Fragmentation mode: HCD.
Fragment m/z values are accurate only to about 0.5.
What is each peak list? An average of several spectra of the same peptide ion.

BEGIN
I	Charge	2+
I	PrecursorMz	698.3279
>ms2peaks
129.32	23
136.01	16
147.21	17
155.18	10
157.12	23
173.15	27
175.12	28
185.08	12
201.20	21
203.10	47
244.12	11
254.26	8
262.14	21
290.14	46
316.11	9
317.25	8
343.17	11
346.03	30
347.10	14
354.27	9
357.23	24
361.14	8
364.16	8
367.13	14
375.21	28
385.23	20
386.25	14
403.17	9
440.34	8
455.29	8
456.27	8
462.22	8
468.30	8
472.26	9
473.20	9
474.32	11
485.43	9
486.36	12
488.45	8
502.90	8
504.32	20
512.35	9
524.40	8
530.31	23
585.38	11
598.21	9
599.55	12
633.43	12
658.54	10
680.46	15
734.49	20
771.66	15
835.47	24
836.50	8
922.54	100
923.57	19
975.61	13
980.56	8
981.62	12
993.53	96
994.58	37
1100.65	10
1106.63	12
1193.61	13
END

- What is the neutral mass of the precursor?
  1394.641 Da; that is (m/z − 1.00728) times 2.

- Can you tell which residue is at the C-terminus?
  The residue is lysine (K).

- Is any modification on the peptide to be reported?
  No, there is none to report.

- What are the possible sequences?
  SDSLASTTEELDK - 99%

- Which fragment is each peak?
  147.21 (y1+), 504.32 (y4+), 633.43 (y5+), 734.49 (y6+), 835.47 (y7+), 922.54 (y8+), 993.53 (y9+), 1106.63 (y10+), 1193.61 (y11+), 203.10 (b2+), 290.14 (b3+), 403.17 (b4+), 474.32 (b5+), 357.23 (y3-H2O+), 488.45 (y9-H2O++), 185.08 (b2-H2O+), 385.23 (b4-H2O+), 175.12 (a2+), 262.14 (y2+ or a3+), 375.21 (y3+ or a4+), 836.50 (y7+ iso1), 923.57 (y8+ iso1), 994.58 (y9+ iso1)

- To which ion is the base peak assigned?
  The peak at m/z 922.54 is y8+: the last 8 residues (STTEELDK), charge 1+.